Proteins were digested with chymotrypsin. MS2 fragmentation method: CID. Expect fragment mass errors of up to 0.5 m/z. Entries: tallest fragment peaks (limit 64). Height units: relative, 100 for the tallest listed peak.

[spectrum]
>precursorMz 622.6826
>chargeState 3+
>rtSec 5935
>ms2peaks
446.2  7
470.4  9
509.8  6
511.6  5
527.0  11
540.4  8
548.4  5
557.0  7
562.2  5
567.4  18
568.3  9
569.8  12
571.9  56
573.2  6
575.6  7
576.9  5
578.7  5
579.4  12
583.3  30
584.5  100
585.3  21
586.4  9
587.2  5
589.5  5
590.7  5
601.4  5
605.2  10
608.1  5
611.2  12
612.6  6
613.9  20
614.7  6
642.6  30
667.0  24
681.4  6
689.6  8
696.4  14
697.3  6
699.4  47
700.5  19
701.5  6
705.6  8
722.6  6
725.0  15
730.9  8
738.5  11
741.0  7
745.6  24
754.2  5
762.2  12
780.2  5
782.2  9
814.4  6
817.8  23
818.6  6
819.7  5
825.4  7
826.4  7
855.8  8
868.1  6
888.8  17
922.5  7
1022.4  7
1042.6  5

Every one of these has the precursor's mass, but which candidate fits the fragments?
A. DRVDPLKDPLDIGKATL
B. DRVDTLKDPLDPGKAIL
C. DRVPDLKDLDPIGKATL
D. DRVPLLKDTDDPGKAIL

The peptide is DRVPDLKDLDPIGKATL (C).

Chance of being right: 0.99
Explained peaks: b8 2+ (470.4) | b9 2+ (527.0) | b5 (583.3) | b10 2+ or y16 3+ (584.5) | y12 2+ (642.6) | b6 (696.4) | b6 13C (697.3) | y7 (699.4) | y7 13C (700.5) | b14 2+ (782.2) | y8 (814.4) | b15 2+ (817.8) | y10 (1042.6)